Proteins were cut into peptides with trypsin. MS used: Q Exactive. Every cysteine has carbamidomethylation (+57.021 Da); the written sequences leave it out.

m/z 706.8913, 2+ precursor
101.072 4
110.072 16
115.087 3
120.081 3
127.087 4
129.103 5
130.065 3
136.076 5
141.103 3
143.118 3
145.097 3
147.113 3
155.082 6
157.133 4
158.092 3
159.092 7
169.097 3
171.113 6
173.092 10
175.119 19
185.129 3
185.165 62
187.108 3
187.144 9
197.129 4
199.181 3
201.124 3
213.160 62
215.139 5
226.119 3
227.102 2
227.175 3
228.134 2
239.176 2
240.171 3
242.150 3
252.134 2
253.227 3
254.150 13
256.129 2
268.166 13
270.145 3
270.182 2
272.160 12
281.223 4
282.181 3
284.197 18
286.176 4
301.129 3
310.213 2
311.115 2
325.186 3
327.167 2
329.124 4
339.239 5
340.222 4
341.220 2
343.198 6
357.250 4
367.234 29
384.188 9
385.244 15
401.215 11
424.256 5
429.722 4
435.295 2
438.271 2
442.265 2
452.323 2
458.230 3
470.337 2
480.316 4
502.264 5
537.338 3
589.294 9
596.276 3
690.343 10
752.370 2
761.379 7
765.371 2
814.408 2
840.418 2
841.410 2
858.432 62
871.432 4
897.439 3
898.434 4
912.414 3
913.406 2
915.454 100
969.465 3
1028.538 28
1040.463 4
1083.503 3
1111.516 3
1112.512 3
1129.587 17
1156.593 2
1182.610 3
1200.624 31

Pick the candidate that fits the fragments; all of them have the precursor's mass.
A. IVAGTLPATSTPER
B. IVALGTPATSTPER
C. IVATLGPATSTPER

IVATLGPATSTPER, option C. Matched b and y ions per candidate: 14 for A, 12 for B and 16 for C.

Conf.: high
What each peak is: 915.454: y9 | 185.165: a2 | 213.160: b2 | 858.432: y8 | 1200.624: y12 | 367.234: b4-H2O | 1028.538: y10 | 175.119: y1 | 284.197: b3 | 1129.587: y11 | 385.244: b4 | 268.166: internal LGP | 254.150: internal VAT-H2O | 272.160: internal VAT | 401.215: y3 | 690.343: y6 | 173.092: internal AT | 384.188: y3-NH3 | 187.144: internal TL-CO | 589.294: y5 | 761.379: y7 | 155.082: internal GP | 171.113: internal VA | 343.198: internal ATLG | 502.264: y4 | 215.139: internal TL | 357.250: a4 | 286.176: internal ATL | 127.087: internal GP-CO | 197.129: internal TL-H2O | 480.316: b5-H2O | 429.722: y8^2 | 898.434: y9-NH3 | 897.439: y9-H2O | 169.097: internal PA | 1182.610: y12-H2O | 226.119: internal GPA | 270.145: internal PAT | 143.118: internal VA-CO | 141.103: internal PA-CO | 158.092: y1-NH3 | 458.230: y9^2 | 145.097: internal AT-CO | 537.338: b6-H2O | 327.167: internal GPAT | 227.102: internal PE | 841.410: y8-NH3 | 840.418: y8-H2O | 252.134: internal PAT-H2O